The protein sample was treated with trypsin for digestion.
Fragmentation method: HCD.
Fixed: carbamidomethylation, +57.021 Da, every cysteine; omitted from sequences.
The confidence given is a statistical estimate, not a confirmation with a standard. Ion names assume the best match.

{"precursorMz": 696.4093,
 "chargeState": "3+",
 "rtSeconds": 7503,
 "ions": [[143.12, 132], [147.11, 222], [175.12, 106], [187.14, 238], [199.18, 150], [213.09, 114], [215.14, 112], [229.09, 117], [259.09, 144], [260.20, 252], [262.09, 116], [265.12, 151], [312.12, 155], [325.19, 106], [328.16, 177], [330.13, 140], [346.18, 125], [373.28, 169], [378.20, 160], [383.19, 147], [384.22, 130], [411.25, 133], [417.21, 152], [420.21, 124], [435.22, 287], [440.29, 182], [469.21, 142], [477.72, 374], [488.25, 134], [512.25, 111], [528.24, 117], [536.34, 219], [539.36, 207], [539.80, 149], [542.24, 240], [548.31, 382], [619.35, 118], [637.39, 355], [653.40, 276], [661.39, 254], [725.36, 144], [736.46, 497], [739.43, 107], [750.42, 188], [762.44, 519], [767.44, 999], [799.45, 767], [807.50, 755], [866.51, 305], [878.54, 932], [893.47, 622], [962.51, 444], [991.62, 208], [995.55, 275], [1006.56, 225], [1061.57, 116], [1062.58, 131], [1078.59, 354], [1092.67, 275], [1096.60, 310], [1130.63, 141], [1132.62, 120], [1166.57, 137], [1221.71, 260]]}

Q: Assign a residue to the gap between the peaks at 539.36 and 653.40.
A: Here the gap is 114.04, a match for asparagine (N) with its residue mass of 114.04.

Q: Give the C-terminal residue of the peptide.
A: That is lysine (K).

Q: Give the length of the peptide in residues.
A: The peptide is 19 residues long.

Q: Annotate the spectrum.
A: 147.11 y1 | 260.20 y2 | 373.28 y3 | 187.14 y3++ | 536.34 y4 | 637.39 y5 | 736.46 y6 | 807.50 y7 | 878.54 y8 | 991.62 y9 | 1092.67 y10 | 1221.71 y11 | 440.29 b4 | 539.36 b5 | 653.40 b6 | 767.44 b7 | 384.22 b7++ | 866.51 b8 | 995.55 b9 | 1096.60 b10 | 750.42 b7-NH3 | 1078.59 b10-H2O | 539.80 b10-H2O++ | 215.14 int TI | 229.09 int NN | 265.12 int TY | 328.16 int VNN | 378.20 int TYI | 435.22 int AVTY

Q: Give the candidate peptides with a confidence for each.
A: KPTIVNNVETLAAVTYIIK
Confidence: firm
Competing matches: none
Probable co-eluting peptide: EEAVYPVEWLR/2 at m/z 695.85, with 175.12 y1 | 259.09 b2 | 330.13 b3 | 799.45 y6 | 962.51 y7 | 1061.57 y8 | 1132.62 y9